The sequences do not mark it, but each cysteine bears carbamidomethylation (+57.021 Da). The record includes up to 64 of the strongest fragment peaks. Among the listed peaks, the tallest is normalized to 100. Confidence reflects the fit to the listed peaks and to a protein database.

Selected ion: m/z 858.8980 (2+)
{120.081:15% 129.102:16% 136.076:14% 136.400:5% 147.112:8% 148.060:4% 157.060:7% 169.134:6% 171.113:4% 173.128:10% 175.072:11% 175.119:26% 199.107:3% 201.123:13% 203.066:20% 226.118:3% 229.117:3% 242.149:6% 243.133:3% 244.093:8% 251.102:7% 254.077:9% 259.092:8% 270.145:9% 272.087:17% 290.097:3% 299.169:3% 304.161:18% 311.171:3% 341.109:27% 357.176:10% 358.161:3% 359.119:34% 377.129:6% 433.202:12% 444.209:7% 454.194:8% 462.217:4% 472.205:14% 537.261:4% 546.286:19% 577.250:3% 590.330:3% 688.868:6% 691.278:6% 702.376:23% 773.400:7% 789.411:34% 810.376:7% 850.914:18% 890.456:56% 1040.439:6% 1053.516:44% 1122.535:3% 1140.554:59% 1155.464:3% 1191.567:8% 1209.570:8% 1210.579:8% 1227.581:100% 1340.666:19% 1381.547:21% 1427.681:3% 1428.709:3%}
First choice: DSSSLSSYTSGVLEER [very high, 99%]
Modified residues: none
Chemical formula: C70H113N19O31
Precursor error: -2.1 ppm
Protein match: Cdc42 effector protein 4 (Cdc42ep4, Q9JM96)
Peak labels: 136.076: Y immonium | 173.128: int. SL-CO | 175.072: a2 | 175.119: y1 | 201.123: int. SL | 203.066: b2 | 243.133: int. LE | 251.102: int. SY | 259.092: int. EE | 272.087: b3-H2O | 290.097: b3 | 304.161: y2 | 359.119: b4-H2O | 377.129: b4 | 433.202: y3 | 472.205: b5-H2O | 546.286: y4 | 577.250: b6 | 702.376: y6 | 789.411: y7 | 890.456: y8 | 1053.516: y9 | 1122.535: y10-H2O | 1140.554: y10 | 1209.570: y11-H2O | 1210.579: y11-H2O iso1 | 1227.581: y11 | 1340.666: y12

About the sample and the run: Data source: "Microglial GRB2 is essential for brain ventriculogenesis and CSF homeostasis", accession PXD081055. In terms of species, the sample is from Mus musculus. Recorded for this sample: material: whole brain; genotype: microglia-specific Grb2 knockout (Cx3cr1-Cre Grb2 fl/fl); health: hydrocephalus. For digestion, trypsin was used. MS/MS on Q Exactive Plus, fragmentation by HCD.